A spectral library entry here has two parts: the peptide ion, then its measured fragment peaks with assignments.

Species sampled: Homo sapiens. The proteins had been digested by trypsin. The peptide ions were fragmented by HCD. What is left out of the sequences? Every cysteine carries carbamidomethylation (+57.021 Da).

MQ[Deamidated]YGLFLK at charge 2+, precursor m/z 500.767
110.072 46
120.082 340 Imm-F
120.362 37
129.104 111 y1-H2O
130.088 68 y1-NH3
131.117 45
136.077 153 Imm-Y
147.114 226 y1
149.075 70
164.922 50
170.065 51
175.121 100
188.076 322
195.425 53
201.125 155
213.995 111
227.105 52
228.136 121
232.006 119
233.098 613 a2
251.146 61
251.392 55
255.023 94
260.201 141 y2
261.093 386 b2
261.163 68 internal-LF
273.033 702
274.017 151
284.013 85
314.825 59
318.184 123 internal-GLF
334.180 144 internal-YGL
350.138 70 internal-Q[Deamidated]YG
368.162 57
405.770 111
407.269 252 y3
445.208 73
453.257 104
455.971 92
478.315 62
481.824 343
497.002 252
516.318 74
545.350 116
561.707 70
577.376 400 y5
612.964 61
619.328 271
634.882 253
660.374 131
740.445 999 y6
773.458 134
851.482 84
869.492 412 y7
Match probability: 99%

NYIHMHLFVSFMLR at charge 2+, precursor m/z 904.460
110.071 334 Imm-H
120.081 38 Imm-F
136.075 69 Imm-Y
175.119 145 y1
193.108 49
223.155 47 internal-IH-CO
250.118 348 a2
251.150 99 internal-IH
269.106 206 internal-HM
278.113 343 b2
373.185 39 b3-H2O
382.189 86 internal-IHM
388.154 68
391.197 239 b3
410.183 36
483.233 48
500.260 105 a4
511.229 78 b4-NH3
518.337 36
519.248 42 internal-IHMH
528.255 427 b4
566.315 54 y4
575.318 82 y9(2+)
583.297 61
612.802 41 b10-H2O(2+)
631.302 115 a5
631.419 53
632.316 36 y10-NH3(2+)
640.837 46 y10(2+)
653.343 182 y5
659.296 270 b5
691.370 93
691.863 73
692.355 55
700.357 43 y11-H2O(2+)
709.364 534 y11(2+)
752.411 166 y6
765.905 173 y12(2+)
768.356 82 a6
779.363 98
796.354 144 b6
847.436 70 y13(2+)
852.930 44
860.497 51
878.436 138
881.441 52 a7
886.945 44
887.449 57
895.453 41 prec-H2O(2+)
895.947 298 prec-NH3(2+)
899.479 470 y7
909.438 148 b7
975.519 145
991.523 40
1012.562 495 y8
1056.502 66 b8
1132.582 42
1149.622 999 y9
1155.575 54 b9
1156.595 49
1280.663 637 y10
1381.745 44
1417.720 453 y11
1530.806 47 y12
Match probability: 99%